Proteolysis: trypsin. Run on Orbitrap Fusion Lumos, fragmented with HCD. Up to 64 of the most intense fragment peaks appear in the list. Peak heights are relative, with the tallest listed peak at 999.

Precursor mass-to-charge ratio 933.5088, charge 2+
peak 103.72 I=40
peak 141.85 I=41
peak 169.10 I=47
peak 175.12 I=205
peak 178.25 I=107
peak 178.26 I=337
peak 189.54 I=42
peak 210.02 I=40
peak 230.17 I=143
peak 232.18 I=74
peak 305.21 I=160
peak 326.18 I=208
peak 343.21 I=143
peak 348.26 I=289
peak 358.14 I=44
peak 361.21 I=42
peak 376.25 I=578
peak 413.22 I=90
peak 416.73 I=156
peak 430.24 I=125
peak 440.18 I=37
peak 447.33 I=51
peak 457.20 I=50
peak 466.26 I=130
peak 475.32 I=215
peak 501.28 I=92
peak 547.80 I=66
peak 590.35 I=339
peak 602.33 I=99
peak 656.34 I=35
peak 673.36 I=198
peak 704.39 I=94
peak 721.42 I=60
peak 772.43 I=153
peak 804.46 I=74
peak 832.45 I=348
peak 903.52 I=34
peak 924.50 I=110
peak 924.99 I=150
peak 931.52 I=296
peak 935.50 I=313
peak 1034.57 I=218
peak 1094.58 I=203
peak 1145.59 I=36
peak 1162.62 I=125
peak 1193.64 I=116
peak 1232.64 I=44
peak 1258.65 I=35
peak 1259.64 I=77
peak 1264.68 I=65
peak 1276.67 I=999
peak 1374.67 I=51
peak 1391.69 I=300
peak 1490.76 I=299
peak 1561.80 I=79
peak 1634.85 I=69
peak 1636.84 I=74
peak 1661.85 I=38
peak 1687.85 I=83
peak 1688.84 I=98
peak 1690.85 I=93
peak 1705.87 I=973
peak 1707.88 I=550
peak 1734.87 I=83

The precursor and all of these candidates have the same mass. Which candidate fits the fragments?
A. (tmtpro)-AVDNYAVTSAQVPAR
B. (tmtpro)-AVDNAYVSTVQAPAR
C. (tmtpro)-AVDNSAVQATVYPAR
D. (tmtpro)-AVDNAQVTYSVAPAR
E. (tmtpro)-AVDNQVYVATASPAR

Pick E, (tmtpro)-AVDNQVYVATASPAR. Number of matched b and y ions: 10 for A, 10 for B, 10 for C, 10 for D and 22 for E.

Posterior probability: 0.99
Peak annotations:
169.10 → internal-PA
175.12 → y1
305.21 → tag ion
326.18 → y3-NH3
343.21 → y3
348.26 → a1
358.14 → internal-DNQ
376.25 → b1
413.22 → y4-NH3
430.24 → y4
447.33 → a2
457.20 → internal-VDNQ
475.32 → b2
501.28 → y5
590.35 → b3
602.33 → y6
656.34 → y7-NH3
673.36 → y7
704.39 → b4
772.43 → y8
804.46 → a5
832.45 → b5
903.52 → a6
924.50 → parent-H2O++
924.99 → parent-NH3++
931.52 → b6
935.50 → y9
1034.57 → y10
1094.58 → b7
1145.59 → y11-NH3
1162.62 → y11
1193.64 → b8
1258.65 → y12-H2O
1259.64 → y12-NH3
1264.68 → b9
1276.67 → y12
1374.67 → y13-NH3
1391.69 → y13
1490.76 → y14